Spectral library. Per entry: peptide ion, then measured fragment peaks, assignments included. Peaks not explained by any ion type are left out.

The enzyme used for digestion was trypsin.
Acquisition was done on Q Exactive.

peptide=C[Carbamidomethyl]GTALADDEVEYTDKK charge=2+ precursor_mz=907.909
129.102 [153] <y1-H2O>
133.043 [24] <a1>
147.113 [25] <y1>
159.077 [35] <int(GT)>
218.060 [89] <b2>
244.130 [23] <int(DK)>
257.198 [39] <y2-H2O>
275.209 [121] <y2>
301.097 [259] <b3-H2O>
319.107 [347] <b3>
372.134 [170] <b4-H2O>
390.144 [128] <b4>
390.235 [25] <y3>
485.218 [43] <b5-H2O>
491.284 [141] <y4>
556.257 [32] <b6-H2O>
636.337 [27] <y5-H2O>
654.346 [224] <y5>
783.392 [183] <y6>
882.455 [76] <y7>
1126.526 [136] <y9>
1241.556 [330] <y10>
1294.587 [46] <y11-H2O>
1312.594 [1000] <y11>
1425.676 [335] <y12>
1496.714 [133] <y13>
Match probability: 0.99

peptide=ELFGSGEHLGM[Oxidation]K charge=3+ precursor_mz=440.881
110.072 [197] <Imm-H>
120.081 [1000] <Imm-F>
129.102 [123] <y1-H2O>
130.087 [44] <y1-NH3>
147.113 [81] <y1>
177.102 [26] <int(FG-CO)>
205.098 [26] <int(FG)>
215.139 [121] <a2>
243.134 [12] <b2>
287.173 [26] <y3-CH4SO>
324.131 [10] <int(GEH)>
351.170 [21] <y3>
400.257 [30] <y4-CH4SO>
437.707 [18] <y8^2>
455.204 [16] <int(HLGM[Oxidation])>
464.254 [12] <y4>
537.313 [14] <y5-CH4SO>
601.311 [17] <y5>
810.409 [59] <y8-CH4SO>
867.426 [15] <y9-CH4SO>
931.422 [87] <y9>
Match probability: 0.99

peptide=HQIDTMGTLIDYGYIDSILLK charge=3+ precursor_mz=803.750
104.052 [222] <Imm-M>
110.071 [196] <Imm-H>
129.103 [43] <y1-H2O>
130.085 [47] <y1-NH3>
136.075 [1000] <Imm-Y>
147.112 [251] <y1>
193.096 [50] <int(YG-CO)>
201.123 [63] <int(SI)>
221.090 [60] <int(YG)>
248.112 [42] <b2-H2O>
260.196 [110] <y2>
266.123 [223] <b2>
316.148 [69] <int(IDS)>
336.119 [55] <int(DYG)>
373.280 [144] <y3>
379.205 [78] <b3>
384.154 [56] <int(YGY)>
433.697 [51] <b8-H2O^2>
490.736 [54] <b9-NH3^2>
499.182 [58] <int(DYGY)>
573.393 [62] <y5>
577.271 [56] <b5-H2O>
595.277 [175] <b5>
688.421 [112] <y6>
708.312 [86] <b6-H2O>
726.325 [85] <b6>
783.338 [91] <b7>
801.496 [148] <y7>
866.372 [549] <b8-H2O>
884.378 [343] <b8>
979.467 [67] <b9-H2O>
997.466 [107] <b9>
1021.580 [111] <y9>
Match probability: 0.99

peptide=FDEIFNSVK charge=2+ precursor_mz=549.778
84.045 [23] <Imm-E-H2O>
84.081 [39] <Imm-K-NH3>
86.097 [91] <Imm-L/I>
120.081 [1000] <Imm-F>
129.103 [45] <y1-H2O>
130.087 [32] <y1-NH3>
147.113 [61] <y1>
202.082 [23] <int(NS)>
215.140 [24] <int(EI-CO)>
217.083 [18] <int(DE-CO)>
235.108 [194] <a2>
243.135 [10] <int(EI)>
245.077 [84] <int(DE)>
245.091 [11] <b2-H2O>
246.181 [37] <y2>
261.160 [14] <int(IF)>
262.119 [63] <int(FN)>
263.103 [244] <b2>
331.141 [74] <int(FNS-H2O)>
333.214 [82] <y3>
349.151 [47] <int(FNS)>
358.162 [43] <int(DEI)>
364.150 [10] <a3>
374.136 [15] <b3-H2O>
392.146 [70] <b3>
430.234 [15] <y4-NH3>
447.257 [107] <y4>
505.231 [12] <b4>
576.315 [10] <y5-H2O>
577.302 [19] <y5-NH3>
594.326 [271] <y5>
707.409 [132] <y6>
818.442 [47] <y7-H2O>
836.454 [164] <y7>
951.482 [132] <y8>
Match probability: 0.99